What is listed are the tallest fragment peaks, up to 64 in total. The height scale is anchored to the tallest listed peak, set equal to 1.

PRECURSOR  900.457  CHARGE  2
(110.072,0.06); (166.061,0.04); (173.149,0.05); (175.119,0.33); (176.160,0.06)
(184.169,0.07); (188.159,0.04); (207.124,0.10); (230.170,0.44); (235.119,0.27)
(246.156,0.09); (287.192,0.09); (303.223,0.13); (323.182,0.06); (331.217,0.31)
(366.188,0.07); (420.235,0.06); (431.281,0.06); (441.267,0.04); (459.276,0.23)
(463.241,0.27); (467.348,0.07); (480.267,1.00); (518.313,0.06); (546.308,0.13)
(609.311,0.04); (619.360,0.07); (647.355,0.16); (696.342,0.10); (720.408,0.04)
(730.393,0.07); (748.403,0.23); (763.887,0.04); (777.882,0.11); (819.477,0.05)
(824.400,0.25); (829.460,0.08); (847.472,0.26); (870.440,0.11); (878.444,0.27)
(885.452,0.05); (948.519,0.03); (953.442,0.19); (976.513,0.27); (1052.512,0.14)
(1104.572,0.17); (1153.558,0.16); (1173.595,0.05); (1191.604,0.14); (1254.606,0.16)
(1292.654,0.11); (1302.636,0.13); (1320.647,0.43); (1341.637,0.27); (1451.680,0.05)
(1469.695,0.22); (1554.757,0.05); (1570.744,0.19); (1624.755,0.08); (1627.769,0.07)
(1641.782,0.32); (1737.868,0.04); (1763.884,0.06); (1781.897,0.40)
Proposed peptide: (+229.16)-TQSTTVEQSEPHAR [0.99]
Bonds covered: 12 of 13
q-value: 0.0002
Neutral mass: 1798.899 Da
Peak annotations:
| m/z | ion |
|---|---|
| 480.267 | y4 |
| 230.170 | whole tag |
| 1320.647 | b10 |
| 175.119 | y1 |
| 331.217 | b1 |
| 463.241 | y4-NH3 |
| 976.513 | b7 |
| 1341.637 | y12 |
| 235.119 | internal PH |
| 847.472 | b6 |
| 824.400 | y7 |
| 748.403 | b5 |
| 459.276 | b2 |
| 1469.695 | y13 |
| 953.442 | y8 |
| 1104.572 | b8 |
| 1254.606 | y11 |
| 1153.558 | y10 |
| 647.355 | b4 |
| 1052.512 | y9 |
| 1191.604 | b9 |
| 303.223 | a1 |
| 546.308 | b3 |
| 1302.636 | b10-H2O |
| 777.882 | b12^2 |
| 1292.654 | a10 |
| 207.124 | internal PH-CO |
| 696.342 | y6 |
| 246.156 | y2 |
| 829.460 | b6-H2O |
| 730.393 | b5-H2O |
| 366.188 | y3-NH3 |
| 619.360 | a4 |
| 518.313 | a3 |
| 431.281 | a2 |
| 110.072 | immonium H |
| 1554.757 | b12 |
| 819.477 | a6 |
| 1451.680 | y13-H2O |
| 1173.595 | b9-H2O |
| 609.311 | y5 |
| 720.408 | a5 |
| 441.267 | b2-H2O |
| 948.519 | a7 |

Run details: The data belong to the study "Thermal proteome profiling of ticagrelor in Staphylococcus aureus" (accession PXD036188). The sample material stems from Staphylococcus aureus. Experimental condition: tmt mix: ticagrelor doses and temperatures (2D thermal proteome profiling). Cleavage enzyme: trypsin. Instrument: Q Exactive.